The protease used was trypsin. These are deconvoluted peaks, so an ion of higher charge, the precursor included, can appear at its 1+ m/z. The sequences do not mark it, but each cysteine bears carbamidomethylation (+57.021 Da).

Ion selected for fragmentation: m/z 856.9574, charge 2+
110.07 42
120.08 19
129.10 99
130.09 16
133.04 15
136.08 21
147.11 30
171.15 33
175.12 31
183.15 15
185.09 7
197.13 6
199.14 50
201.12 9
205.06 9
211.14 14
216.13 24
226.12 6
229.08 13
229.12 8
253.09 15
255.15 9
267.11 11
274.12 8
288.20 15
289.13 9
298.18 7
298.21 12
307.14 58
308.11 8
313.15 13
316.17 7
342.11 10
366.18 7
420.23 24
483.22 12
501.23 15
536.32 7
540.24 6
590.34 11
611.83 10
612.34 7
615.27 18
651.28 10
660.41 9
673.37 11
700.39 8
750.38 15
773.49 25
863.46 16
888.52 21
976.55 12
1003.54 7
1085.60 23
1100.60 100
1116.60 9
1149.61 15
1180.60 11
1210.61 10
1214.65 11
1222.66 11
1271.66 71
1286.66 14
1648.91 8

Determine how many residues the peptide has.
Residues: 15.

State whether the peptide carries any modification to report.
Yes, it has oxidation on M10.

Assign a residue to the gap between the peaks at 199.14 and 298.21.
Gap 99.07: valine (V), residue mass 99.07.

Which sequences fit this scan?
VVVEHGELLM[Oxidation]GILCK (99%)

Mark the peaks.
* 147.11 = y1
* 307.14 = y2
* 420.23 = y3
* 590.34 = y5
* 1149.61 = y10
* 1286.66 = y11
* 199.14 = b2
* 298.21 = b3
* 750.38 = b7
* 863.46 = b8
* 976.55 = b9
* 1180.60 = b11
* 129.10 = y1-H2O
* 130.09 = y1-NH3
* 289.13 = y2-H2O
* 673.37 = y6-CH4SO
* 1085.60 = y10-CH4SO
* 1222.66 = y11-CH4SO
* 1116.60 = b11-CH4SO
* 171.15 = a2
* 366.18 = internal VEH
* 110.07 = immonium H
* 133.04 = immonium C(cam)

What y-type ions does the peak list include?
y1, y2, y3, y5, y10 and y11.

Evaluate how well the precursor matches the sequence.
Calculated m/z 856.9573 implies an error of +0.1 ppm.

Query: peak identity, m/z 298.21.
m/z 298.21, ion b3, the first 3 residues (VVV), charge 1+.